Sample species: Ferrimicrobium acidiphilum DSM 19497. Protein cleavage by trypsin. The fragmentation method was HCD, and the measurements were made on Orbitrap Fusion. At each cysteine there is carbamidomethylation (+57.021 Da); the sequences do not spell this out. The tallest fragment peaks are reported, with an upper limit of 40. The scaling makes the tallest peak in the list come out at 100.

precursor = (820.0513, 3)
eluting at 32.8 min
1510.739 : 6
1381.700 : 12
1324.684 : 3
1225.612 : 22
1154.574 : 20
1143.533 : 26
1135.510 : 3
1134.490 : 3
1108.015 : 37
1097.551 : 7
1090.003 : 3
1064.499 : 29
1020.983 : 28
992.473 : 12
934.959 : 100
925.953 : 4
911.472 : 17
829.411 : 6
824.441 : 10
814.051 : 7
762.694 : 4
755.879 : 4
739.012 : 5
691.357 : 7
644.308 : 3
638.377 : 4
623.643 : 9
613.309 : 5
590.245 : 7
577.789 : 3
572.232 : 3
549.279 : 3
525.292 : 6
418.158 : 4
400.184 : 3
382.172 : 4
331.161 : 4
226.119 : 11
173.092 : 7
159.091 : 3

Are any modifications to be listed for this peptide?
No modification to report.

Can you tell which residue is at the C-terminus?
R = arginine.

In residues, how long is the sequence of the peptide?
A total of 25 residues.

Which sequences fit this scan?
ATASSGDPNFEGVAGWSGELGHGVR (firm, 99%)

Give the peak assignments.
immonium W (159.09), b2 (173.09), b3-18 (226.12), b4 (331.16), b5-18 (400.18), y5 (525.29), y10^2 (549.28), b7-18 (572.23), y11^2 (577.79), b7 (590.25), y12^2 (613.31), y6 (638.38), internal PNFEGV (644.31), y14^2 (691.36), y22^3 (739.01), y15^2 (755.88), y23^3 (762.69), precursor-18^3 (814.05), y8 (824.44), y16^2 (829.41), y9 (911.47), y18-18^2 (925.95), y18^2 (934.96), y19^2 (992.47), y20^2 (1020.98), y21^2 (1064.50), y10 (1097.55), y22^2 (1108.02), y23^2 (1143.53), y11 (1154.57), y12 (1225.61), y13 (1324.68), y14 (1381.70), y15 (1510.74)